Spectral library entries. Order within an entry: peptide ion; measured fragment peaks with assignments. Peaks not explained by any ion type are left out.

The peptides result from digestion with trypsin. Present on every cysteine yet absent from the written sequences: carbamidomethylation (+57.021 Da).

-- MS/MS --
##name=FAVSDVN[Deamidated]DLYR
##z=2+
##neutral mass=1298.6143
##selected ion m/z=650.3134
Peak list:
m_z = 120.081; rel = 999; ion = Imm-F
m_z = 136.076; rel = 711; ion = Imm-Y
m_z = 143.118; rel = 170; ion = internal AV-CO
m_z = 171.113; rel = 167; ion = internal AV
m_z = 175.119; rel = 595; ion = y1
m_z = 187.107; rel = 133; ion = internal VS
m_z = 191.118; rel = 642; ion = a2
m_z = 201.123; rel = 542; ion = internal DL-CO
m_z = 219.113; rel = 881; ion = b2
m_z = 229.118; rel = 429; ion = internal DL
m_z = 302.134; rel = 136; ion = internal VSD
m_z = 318.180; rel = 113; ion = b3
m_z = 451.265; rel = 324; ion = y3
m_z = 566.292; rel = 482; ion = y4
m_z = 681.319; rel = 619; ion = y5
m_z = 780.387; rel = 571; ion = y6
m_z = 895.416; rel = 354; ion = y7
m_z = 982.447; rel = 879; ion = y8
m_z = 1081.513; rel = 383; ion = y9
m_z = 1152.548; rel = 120; ion = y10
Match confidence: 0.99